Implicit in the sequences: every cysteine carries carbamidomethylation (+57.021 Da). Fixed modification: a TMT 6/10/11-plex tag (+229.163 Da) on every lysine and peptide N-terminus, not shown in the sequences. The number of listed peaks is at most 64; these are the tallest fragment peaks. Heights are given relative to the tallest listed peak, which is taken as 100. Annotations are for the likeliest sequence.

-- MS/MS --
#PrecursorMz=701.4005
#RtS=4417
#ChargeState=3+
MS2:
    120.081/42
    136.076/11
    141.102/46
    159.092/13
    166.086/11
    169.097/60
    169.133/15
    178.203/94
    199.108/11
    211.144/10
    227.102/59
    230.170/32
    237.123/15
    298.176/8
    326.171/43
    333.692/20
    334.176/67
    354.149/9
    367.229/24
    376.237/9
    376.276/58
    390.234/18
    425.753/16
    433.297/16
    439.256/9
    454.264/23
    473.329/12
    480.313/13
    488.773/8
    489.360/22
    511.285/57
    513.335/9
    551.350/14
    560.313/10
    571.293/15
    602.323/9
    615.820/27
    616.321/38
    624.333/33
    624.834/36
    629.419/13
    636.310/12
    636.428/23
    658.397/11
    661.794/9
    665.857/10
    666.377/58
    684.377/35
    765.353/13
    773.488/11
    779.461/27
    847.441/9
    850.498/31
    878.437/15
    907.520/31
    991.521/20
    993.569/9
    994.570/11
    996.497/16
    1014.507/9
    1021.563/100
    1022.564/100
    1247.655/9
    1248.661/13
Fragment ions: y1 at 166.09 | y2 at 237.12 | y3 at 334.18 | b1 at 367.23 | b2 at 480.31 | b3 at 551.35 | b4 at 666.38 | b4++ at 333.69 | b5 at 779.46 | b5++ at 390.23 | b6 at 850.50 | b6++ at 425.75 | b7 at 907.52 | b7++ at 454.26 | b8 at 1021.56 | b8++ at 511.29 | b10 at 1247.66 | b10++ at 624.33 | b10-NH3++ at 615.82 | a8 at 993.57 | int PEV at 326.17 | int PEVI at 439.26 | imm(F) at 120.08 | cleaved tag at 230.17 | b10-NH3++ isotope at 616.32 | b10++ isotope at 624.83 | a8 isotope at 994.57 | b8 isotope at 1022.56 | b10 isotope at 1248.66
Ranked matches:
- HIADLAGNPEVILPVPAF - confident, 99%
Modifications: only the fixed ones
Theoretical neutral mass: 2101.1775 Da
Precursor error: +1.0 ppm
Bond coverage: 12 of 17
Termini: one end was not made by the enzyme
Order taken from the database: P9-E10, V11-V15

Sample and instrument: Material from Mus musculus was analysed. Experimental condition: run type: fraction series; material: liver; genotype: Hlcs floxed; time: 24 h fasted; tmt mix: eGFP-injected control and iCre-injected Hlcs liver knockout; fraction: 7. Protease used: trypsin. Instrument: Orbitrap Fusion Lumos; fragmentation: HCD.